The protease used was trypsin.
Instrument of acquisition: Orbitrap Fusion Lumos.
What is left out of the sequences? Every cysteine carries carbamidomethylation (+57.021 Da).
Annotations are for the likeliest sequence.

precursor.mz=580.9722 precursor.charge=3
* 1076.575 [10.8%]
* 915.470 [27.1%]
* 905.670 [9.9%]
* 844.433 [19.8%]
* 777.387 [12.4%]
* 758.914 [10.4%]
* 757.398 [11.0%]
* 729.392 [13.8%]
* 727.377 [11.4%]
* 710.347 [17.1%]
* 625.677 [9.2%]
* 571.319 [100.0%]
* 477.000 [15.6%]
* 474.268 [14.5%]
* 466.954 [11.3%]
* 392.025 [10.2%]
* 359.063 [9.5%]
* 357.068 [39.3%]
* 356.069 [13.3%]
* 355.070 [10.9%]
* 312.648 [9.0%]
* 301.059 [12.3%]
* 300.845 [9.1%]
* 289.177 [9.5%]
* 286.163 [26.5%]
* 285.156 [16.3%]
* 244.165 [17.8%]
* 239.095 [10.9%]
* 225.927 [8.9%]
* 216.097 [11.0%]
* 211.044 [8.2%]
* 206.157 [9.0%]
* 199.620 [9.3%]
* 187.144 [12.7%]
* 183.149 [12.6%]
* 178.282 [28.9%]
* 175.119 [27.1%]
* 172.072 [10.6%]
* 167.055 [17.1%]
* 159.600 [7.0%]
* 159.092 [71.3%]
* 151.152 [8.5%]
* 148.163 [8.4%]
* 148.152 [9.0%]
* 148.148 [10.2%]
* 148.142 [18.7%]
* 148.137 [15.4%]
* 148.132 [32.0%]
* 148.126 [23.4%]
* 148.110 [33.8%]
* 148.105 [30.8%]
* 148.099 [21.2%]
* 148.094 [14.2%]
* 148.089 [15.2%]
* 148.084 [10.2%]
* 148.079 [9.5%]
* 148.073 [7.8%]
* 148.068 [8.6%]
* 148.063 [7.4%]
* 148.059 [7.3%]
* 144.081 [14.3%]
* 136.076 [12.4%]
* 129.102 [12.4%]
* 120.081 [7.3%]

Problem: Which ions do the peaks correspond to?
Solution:
y_1 +R: 175.12
y_4 +IAD: 474.27
y_5 +P: 571.32
y_5 2+: 286.16
y_6 +W: 757.40
y_7 +S: 844.43
y_8 +A: 915.47
b_2 +NG: 172.07
b_3 +I: 285.16
b_8: 727.38
b_8-NH3: 710.35
Imm-W: 159.09

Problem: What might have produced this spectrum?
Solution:
#1 NGISQVGAVASWPIADR: almost certain, 99%

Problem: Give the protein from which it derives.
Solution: LPS-assembly protein LptD (lptD, Q8XA13), residues 680 to 696.